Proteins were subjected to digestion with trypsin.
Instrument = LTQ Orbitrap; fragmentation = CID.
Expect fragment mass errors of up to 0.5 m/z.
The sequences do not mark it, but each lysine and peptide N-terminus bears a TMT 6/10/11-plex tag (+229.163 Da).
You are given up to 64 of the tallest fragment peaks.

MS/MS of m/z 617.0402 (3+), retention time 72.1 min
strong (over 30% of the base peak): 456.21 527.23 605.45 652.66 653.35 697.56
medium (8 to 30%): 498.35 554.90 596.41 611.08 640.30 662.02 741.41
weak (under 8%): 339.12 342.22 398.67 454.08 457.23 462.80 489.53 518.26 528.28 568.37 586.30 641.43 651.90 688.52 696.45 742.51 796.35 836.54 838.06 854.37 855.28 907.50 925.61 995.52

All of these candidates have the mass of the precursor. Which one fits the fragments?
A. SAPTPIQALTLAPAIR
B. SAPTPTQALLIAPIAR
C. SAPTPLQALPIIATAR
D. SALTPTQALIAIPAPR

Best fit: A

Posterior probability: 0.99
Fragment matches: 456.21 y4, 527.23 y5 +A, 640.30 y6 +L, 741.41 y7 +T, 586.30 b4, 462.80 b7^2 +PIQ, 995.52 b8 +A, 498.35 b8^2, 554.90 b9^2 +L, 605.45 b10^2 +T, 662.02 b11^2 +L, 697.56 b12^2 +A, 838.06 b15^2 +PAI, 596.41 b10-H2O^2, 611.08 parent-H2O^3, 528.28 y5 13C, 641.43 y6 13C, 742.51 y7 13C